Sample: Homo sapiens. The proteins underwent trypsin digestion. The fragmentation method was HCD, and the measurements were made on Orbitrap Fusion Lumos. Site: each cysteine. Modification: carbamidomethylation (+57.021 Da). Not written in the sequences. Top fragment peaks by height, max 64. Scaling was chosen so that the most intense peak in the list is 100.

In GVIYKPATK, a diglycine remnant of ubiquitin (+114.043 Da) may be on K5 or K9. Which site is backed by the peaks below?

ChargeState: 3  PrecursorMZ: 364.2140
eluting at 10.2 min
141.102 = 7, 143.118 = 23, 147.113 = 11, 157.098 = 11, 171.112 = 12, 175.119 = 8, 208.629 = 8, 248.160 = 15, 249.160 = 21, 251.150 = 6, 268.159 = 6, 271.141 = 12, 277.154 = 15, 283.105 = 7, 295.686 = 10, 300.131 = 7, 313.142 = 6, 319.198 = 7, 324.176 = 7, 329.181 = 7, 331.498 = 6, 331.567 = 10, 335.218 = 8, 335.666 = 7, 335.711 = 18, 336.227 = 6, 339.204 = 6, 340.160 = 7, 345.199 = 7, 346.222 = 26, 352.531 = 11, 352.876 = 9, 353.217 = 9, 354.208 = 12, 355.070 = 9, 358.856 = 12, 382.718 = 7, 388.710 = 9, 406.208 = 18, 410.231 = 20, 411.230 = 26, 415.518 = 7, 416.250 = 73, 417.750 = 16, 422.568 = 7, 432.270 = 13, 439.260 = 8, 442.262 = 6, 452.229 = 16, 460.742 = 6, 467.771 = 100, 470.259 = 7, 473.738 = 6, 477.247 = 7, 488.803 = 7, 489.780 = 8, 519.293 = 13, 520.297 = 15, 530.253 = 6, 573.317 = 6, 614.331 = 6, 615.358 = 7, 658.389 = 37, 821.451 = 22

The site that agrees with y1 at 147.113, y2 at 248.160 and y4 at 416.250 is K5 and not K9. The modification sits at K5, so the peptide is GVIYK[+114.0429]PATK.

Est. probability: 99%
Fragment ions: 467.771 is y7++, 416.250 is y4, 658.389 is y5, 411.230 is y6++, 821.451 is y6, 248.160 is y2, 519.293 is internal-IYK[+114.0429], 147.113 is y1, 157.098 is b2, 208.629 is y4++, 319.198 is y3